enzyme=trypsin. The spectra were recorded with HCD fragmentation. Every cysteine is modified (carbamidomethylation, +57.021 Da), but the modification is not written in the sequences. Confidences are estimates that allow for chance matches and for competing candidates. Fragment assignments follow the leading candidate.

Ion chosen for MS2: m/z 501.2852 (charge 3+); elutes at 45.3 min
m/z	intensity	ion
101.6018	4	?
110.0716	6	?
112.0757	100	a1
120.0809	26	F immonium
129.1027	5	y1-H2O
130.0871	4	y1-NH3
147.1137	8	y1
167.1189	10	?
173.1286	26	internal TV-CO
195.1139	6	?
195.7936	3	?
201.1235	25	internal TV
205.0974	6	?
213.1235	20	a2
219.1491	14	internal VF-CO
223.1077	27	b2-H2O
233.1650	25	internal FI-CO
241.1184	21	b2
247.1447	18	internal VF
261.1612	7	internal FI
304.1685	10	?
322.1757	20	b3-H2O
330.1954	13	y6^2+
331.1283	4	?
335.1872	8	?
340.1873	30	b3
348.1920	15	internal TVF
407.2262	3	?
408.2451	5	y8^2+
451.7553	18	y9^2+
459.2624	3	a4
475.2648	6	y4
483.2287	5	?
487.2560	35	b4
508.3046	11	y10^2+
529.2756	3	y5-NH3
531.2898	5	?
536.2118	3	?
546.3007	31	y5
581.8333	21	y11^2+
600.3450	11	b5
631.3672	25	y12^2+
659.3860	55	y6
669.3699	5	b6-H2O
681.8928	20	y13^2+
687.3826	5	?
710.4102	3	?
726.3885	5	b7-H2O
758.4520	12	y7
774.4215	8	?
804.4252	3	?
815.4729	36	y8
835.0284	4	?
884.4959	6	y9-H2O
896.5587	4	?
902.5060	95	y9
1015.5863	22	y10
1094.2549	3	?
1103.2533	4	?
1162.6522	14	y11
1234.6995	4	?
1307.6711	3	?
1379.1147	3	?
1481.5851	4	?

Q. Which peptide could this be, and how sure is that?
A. [Acetyl]-PTVFISGVIARGDK (0.99)

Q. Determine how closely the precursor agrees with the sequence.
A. Error +2.5 ppm vs. calculated m/z 501.2840.

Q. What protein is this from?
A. Death-associated protein 1 (DAP, P51397), residues 55 to 68.

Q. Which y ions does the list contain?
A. y1, y4, y5, y6, y7, y8, y9, y10, y11, y12 and y13.

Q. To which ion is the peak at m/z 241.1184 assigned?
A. It is b2 at m/z 241.1184: the first 2 residues (PT), charge 1+.